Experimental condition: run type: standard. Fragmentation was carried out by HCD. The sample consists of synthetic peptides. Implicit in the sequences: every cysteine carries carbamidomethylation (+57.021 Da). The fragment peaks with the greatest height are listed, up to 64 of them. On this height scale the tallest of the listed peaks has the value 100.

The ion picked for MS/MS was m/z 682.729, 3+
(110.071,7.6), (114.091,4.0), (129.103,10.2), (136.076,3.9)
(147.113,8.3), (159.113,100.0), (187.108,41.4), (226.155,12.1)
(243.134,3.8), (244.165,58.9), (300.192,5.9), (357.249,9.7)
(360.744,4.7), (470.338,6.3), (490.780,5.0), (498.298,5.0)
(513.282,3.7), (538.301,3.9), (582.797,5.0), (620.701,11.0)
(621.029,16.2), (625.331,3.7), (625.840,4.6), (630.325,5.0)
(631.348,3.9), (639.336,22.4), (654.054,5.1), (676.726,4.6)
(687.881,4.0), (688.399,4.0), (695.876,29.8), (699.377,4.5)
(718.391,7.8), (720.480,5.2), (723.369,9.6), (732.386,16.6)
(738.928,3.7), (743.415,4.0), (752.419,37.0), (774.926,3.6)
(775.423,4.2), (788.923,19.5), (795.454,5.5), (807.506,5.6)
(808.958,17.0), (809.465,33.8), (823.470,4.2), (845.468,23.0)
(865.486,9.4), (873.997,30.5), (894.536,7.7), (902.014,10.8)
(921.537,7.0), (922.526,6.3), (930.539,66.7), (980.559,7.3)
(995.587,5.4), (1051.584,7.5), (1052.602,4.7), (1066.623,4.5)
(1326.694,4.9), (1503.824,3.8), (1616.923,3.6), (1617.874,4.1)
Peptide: SVLENRPLAATSSHLLLPK - confident
Modifications: none; Molecular formula: C91H156N26O27; Theoretical neutral mass: 2045.1633 Da; Explained intensity: 71%; Observed mass: 2045.165 Da; Stretches of unproven order: S1-V2, N5-R6, P7-A9
Fragment assignments:
ion	m/z
immonium H	110.071
y1-H2O	129.103
y1	147.113
a2	159.113
b2	187.108
y2-H2O	226.155
LE internal	243.134
y2	244.165
b3	300.192
y3	357.249
y6 2+	360.744
y4	470.338
b9 2+	490.780
y9 2+	498.298
LENR internal	513.282
precursor-H2O 3+	676.726
b6	699.377
y6	720.480
b14-H2O 2+	723.369
b14 2+	732.386
b15 2+	788.923
y7	807.506
y15 2+	809.465
b16 2+	845.468
y16-NH3 2+	865.486
y16 2+	873.997
y8	894.536
b17 2+	902.014
y17-H2O 2+	921.537
y17 2+	930.539
b9	980.559
y9	995.587
b10	1051.584
y10	1066.623
b13	1326.694